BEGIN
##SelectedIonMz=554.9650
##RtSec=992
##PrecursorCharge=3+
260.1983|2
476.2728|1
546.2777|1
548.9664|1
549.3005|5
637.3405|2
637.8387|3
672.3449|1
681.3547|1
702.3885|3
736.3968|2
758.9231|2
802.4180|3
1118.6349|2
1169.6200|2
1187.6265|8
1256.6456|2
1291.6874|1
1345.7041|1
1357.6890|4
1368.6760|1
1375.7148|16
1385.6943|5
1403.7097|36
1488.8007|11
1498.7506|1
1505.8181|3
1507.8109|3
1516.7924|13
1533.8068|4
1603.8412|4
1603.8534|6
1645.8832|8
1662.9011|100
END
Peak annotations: 260.20 -> y2 | 476.27 -> y4 | 546.28 -> b4 | 548.97 -> precursor-H2O+++ | 549.30 -> precursor-NH3+++ | 637.84 -> b10++ | 1169.62 -> b9-H2O | 1187.63 -> b9 | 1256.65 -> b10-H2O | 1375.71 -> a11 | 1385.69 -> b11-H2O | 1403.71 -> b11 | 1488.80 -> y12-H2O | 1498.75 -> b12-H2O | 1516.79 -> b12 | 1662.90 -> precursor
Candidate: RPYEKERLDSELK
Probability: 90%
Mods: none
Formula: C72H119N21O24
Explained intensity: 81%
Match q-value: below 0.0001
Neutral mass: 1661.873 Da

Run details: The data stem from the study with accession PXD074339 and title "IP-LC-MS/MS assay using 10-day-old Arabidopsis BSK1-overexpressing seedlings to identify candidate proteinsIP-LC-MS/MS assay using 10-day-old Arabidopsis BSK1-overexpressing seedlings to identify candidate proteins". The sample was sourced from Arabidopsis thaliana. Sample conditions: material: seedlings; time: 10 days; extract: anti-GFP immunoprecipitation. Digest: trypsin. MS instrument: timsTOF Pro | fragmentation: CID.